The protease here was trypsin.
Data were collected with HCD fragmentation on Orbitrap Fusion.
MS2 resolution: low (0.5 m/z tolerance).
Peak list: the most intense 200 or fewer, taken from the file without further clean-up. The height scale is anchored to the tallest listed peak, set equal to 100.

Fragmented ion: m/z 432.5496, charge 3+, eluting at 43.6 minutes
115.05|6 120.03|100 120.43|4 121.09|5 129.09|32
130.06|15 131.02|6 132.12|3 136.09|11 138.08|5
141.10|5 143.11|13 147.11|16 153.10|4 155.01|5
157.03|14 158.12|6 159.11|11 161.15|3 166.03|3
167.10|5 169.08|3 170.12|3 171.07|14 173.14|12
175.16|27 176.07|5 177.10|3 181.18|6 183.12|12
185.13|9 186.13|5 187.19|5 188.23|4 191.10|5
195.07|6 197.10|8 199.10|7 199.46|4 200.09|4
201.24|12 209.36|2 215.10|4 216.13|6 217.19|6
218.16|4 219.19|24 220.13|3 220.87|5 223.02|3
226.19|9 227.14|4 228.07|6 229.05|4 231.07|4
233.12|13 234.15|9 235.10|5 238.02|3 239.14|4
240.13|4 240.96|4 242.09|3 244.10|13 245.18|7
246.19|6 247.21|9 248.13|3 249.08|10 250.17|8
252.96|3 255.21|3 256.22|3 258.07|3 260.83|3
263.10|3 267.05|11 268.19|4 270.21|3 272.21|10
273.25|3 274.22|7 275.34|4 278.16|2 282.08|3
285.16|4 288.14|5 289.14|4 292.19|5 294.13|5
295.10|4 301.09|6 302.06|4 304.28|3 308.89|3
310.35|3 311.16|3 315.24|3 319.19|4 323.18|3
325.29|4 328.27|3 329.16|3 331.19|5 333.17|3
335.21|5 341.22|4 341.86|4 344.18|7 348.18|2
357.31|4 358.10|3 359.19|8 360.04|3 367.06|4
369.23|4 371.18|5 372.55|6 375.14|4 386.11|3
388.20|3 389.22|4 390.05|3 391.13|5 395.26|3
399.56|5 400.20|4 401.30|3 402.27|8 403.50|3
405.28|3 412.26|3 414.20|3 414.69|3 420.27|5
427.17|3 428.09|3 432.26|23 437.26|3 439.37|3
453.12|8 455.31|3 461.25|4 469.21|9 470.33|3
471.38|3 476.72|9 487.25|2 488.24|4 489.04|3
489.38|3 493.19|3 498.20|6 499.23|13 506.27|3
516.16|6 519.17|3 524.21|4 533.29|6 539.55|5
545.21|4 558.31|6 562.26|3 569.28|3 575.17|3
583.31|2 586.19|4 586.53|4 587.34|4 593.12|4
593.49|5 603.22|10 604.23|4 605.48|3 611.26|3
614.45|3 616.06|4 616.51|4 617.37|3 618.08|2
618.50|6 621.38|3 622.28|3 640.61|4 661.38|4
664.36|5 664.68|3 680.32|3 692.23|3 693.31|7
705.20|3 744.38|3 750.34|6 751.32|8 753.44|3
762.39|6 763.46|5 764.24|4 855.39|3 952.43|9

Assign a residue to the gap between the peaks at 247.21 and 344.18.
Between the peaks lies a gap of 96.97, matching proline (P), for which the residue mass is 97.05.

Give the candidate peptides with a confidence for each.
- VFPPGHYYTSK - 99%

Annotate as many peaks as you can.
120.03 -> imm(F), 129.09 -> y1-H2O, 136.09 -> imm(Y), 147.11 -> y1, 219.19 -> a2, 247.21 -> b2, 267.05 -> y6+++, 335.21 -> y3, 344.18 -> b3, 476.72 -> y8++, 952.43 -> y8

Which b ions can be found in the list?
b2 and b3.

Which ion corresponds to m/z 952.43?
It is y8 at m/z 952.43: the last 8 residues (PGHYYTSK), charge 1+.

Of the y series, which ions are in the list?
y1, y3, y6 and y8.